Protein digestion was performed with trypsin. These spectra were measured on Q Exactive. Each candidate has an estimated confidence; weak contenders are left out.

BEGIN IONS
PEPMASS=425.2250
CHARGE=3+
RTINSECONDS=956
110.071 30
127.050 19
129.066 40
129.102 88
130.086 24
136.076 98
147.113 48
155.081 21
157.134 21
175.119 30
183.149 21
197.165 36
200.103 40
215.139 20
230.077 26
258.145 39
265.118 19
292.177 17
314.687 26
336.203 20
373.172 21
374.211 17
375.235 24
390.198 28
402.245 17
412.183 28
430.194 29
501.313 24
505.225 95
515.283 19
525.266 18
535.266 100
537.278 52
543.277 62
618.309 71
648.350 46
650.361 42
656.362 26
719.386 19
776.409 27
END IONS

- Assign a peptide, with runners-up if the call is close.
  GDKELLIDNEK
Assignment confidence: confident, 99%
Other candidates: none found

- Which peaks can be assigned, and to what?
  {"129.10": "y1-18", "130.09": "y1-17", "147.11": "y1", "258.15": "y2-18", "373.17": "y3-17", "390.20": "y3", "412.18": "b4-18", "430.19": "b4", "505.23": "y4", "515.28": "a5", "525.27": "b5-18", "543.28": "b5", "618.31": "y5", "656.36": "b6"}
Likely interfering peptide: AGALC(cam)LSR [z=2] - b2 129.07, y1 175.12, b3 200.10, y3 375.24, y4 535.27, y5 648.35, y6 719.39, y7 776.41